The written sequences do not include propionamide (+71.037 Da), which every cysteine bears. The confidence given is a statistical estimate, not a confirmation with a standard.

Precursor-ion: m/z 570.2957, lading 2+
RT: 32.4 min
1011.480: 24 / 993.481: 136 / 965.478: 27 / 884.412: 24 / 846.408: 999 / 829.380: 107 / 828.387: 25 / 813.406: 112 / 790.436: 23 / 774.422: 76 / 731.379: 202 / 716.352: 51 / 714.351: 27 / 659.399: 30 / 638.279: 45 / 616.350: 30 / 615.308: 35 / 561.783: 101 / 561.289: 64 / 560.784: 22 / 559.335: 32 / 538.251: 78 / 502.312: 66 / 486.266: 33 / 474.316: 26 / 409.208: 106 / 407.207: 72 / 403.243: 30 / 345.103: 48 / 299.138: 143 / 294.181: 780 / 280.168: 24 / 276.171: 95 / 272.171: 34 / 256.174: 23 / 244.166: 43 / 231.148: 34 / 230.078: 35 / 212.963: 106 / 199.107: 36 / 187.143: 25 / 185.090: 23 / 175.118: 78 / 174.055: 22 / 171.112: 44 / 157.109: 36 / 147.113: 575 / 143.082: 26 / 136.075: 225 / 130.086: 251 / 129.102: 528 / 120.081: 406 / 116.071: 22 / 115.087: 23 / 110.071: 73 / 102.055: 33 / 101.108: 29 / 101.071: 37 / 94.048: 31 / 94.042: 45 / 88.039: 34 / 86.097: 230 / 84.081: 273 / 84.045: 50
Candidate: RVFVGGDDFK
Certainty: very strong, 99%
Error: -0.2 ppm | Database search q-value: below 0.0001 | Precursor neutral mass: 1138.577 Da | Residues whose order the peaks leave open: R1-V2
Annotation:
y1	147.113
y2	294.181
y3	409.208
y6	638.279
y8	884.412
b2	256.174
b3	403.243
b4	502.312
b5	559.335
b5^2	280.168
b6	616.350
b7	731.379
b8	846.408
b9	993.481
y1-18	129.102
y1-17	130.086
y2-18	276.171
y9-18	965.478
b7-17	714.351
b8-18	828.387
b8-17	829.380
a4	474.316
prec-18^2	561.289
prec-17^2	561.783
internal-GGD	230.078
internal-GGDD	345.103
Imm-K-17	84.081
Imm-D	88.039
Imm-K	101.108
Imm-F	120.081
Probably co-isolated: YYPTEDVPR (2+, m/z 570.27): y1 175.118, y2 272.171, y4 486.266, y5 615.308, y6 716.352, y7 813.406

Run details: Species: Bos taurus. Conditions of this sample: strain: German Holstein; material: kidney cortex and medulla; medium: total mixed ration, 15% crude protein. Digest: trypsin. Measurements were performed with Q Exactive HF as the instrument.